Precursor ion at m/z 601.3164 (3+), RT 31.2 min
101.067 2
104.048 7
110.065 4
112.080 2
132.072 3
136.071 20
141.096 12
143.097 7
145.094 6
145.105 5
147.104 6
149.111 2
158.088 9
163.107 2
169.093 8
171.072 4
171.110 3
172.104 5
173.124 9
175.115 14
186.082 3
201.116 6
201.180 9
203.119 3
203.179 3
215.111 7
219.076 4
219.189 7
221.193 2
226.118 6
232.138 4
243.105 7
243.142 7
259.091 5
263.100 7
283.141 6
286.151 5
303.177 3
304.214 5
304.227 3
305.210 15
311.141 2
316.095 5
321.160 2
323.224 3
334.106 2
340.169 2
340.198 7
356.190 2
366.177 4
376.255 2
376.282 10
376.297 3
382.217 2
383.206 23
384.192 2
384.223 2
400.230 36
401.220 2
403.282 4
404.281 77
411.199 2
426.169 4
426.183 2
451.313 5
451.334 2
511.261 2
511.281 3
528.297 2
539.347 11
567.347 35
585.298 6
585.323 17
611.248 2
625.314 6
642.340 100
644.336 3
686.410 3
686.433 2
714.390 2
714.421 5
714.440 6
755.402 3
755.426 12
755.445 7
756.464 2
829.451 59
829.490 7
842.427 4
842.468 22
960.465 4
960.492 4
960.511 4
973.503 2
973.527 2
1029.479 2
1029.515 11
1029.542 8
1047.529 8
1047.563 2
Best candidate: (itraq8)-VYFDMSIGGQPAGR, probability 99%
Mods: an iTRAQ 8-plex tag on the N-terminus
Elemental formula: C73[13C]7H124N21[15N]O23S
Monoisotopic mass: 1800.9136 Da
Mass error: +7.7 ppm
Bonds covered: 12 of 13
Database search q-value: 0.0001
Precursor neutral mass: 1800.927 Da
Order not shown by the fragments: G13-R14
Fragment assignments: 215.111: y2-NH3, 232.138: y2, 283.141: int. GQP, 286.151: y3-NH3, 303.177: y3, 311.141: int. YF, 376.282: a1, 383.206: y4-NH3, 400.230: y4, 404.281: b1, 426.169: int. YFD, 511.261: y5-NH3, 528.297: y5, 539.347: a2, 567.347: b2, 585.323: y6, 625.314: y7-NH3, 642.340: y7, 686.410: a3, 714.421: b3, 755.426: y8, 829.451: b4, 842.468: y9, 960.492: b5, 973.503: y10, 1029.515: b6-H2O, 1047.529: b6

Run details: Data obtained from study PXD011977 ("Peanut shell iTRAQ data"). Source organism: Arachis hypogaea. Sample details: run type: fraction series; material: shell; extract: high-pH reversed-phase peptide fraction; itraq channels: mixed treatment conditions. Enzyme used for proteolysis: trypsin. Spectrometer: TripleTOF 5600.